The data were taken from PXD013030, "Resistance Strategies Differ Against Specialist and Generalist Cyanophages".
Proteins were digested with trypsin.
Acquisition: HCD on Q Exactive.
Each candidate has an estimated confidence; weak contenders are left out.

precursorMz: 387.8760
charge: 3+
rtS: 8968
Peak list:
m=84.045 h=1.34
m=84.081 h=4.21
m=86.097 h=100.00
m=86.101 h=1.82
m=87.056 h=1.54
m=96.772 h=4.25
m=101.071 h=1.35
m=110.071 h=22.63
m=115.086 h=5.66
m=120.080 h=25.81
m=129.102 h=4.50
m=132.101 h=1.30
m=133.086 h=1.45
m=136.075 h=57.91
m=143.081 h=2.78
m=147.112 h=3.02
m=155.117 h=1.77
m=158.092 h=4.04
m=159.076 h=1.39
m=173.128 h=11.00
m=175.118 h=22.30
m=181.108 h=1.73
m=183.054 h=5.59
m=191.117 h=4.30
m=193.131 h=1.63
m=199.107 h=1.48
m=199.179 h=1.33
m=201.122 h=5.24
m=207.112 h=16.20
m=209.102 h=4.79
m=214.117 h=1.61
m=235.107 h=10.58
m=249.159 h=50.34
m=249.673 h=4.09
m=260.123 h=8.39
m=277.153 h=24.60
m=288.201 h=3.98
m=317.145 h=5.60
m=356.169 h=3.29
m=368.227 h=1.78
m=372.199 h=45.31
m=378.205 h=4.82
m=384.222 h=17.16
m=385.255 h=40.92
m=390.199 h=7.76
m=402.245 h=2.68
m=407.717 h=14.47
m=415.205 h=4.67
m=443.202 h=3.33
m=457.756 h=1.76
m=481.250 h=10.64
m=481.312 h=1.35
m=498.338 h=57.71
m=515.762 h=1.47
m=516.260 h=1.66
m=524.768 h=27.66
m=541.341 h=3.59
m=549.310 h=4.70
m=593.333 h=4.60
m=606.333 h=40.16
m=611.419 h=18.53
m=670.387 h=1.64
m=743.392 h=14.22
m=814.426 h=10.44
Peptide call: LSFAHGFNIR (prob. 0.99)
PTMs: none | Calculated monoisotopic mass: 1160.6091 Da | Precursor neutral mass: 1160.606 Da | Order not fixed by the main ion series: none
Marked peaks: 175.118 -> y1 +R; 288.201 -> y2 +I; 402.245 -> y3 +N; 549.310 -> y4 +F; 606.333 -> y5 +G; 743.392 -> y6 +H; 372.199 -> y6++; 814.426 -> y7 +A; 407.717 -> y7++; 481.250 -> y8++ +F; 524.768 -> y9++ +S; 201.122 -> b2 +LS; 158.092 -> y1-NH3; 515.762 -> y9-H2O++; 173.128 -> a2; 181.108 -> internal-AH-CO; 207.112 -> internal-SF-CO; 209.102 -> internal-AH; 235.107 -> internal-SF; 356.169 -> internal-FAH; 443.202 -> internal-SFAH; 86.097 -> imm. L/I; 87.056 -> imm. N; 110.071 -> imm. H; 120.080 -> imm. F; 516.260 -> y9-H2O++ 13C